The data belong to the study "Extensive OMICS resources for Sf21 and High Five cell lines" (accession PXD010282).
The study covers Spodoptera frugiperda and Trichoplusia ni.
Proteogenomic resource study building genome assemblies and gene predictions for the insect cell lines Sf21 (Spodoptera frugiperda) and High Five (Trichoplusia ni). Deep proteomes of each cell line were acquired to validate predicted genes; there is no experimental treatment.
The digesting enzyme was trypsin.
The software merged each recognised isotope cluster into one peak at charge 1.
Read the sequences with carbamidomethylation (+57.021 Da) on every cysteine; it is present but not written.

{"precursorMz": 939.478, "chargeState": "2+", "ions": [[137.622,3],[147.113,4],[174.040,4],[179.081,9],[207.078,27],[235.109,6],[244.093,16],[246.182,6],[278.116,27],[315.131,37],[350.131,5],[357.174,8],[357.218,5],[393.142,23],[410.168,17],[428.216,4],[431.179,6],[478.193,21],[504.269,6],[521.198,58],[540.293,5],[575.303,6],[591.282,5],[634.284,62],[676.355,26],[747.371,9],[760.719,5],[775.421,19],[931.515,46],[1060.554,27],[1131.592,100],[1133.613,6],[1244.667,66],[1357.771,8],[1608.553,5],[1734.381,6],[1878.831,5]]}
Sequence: (carb)-YADQLIAEGVVTAEEVK
Estimated probability: 0.90
Modifications: carbamylation on the N-terminus
Theoretical neutral mass: 1876.9418 Da
Intensity explained: 86%
Backbone bonds with an ion: 14 of 16
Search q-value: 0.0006
Residues the ladder does not order: G9-V10
Assignments:
y1	147.113
y2	246.182
y4	504.269
y5	575.303
y6	676.355
y7	775.421
y9	931.515
y10	1060.554
y11	1131.592
y12	1244.667
y13	1357.771
b1	207.078
b2	278.116
b3	393.142
b4	521.198
b5	634.284
b6	747.371
y3-H2O	357.218
a1	179.081
internal-DQ	244.093
internal-ADQ	315.131
internal-ADQL	428.216
internal-TAEE	431.179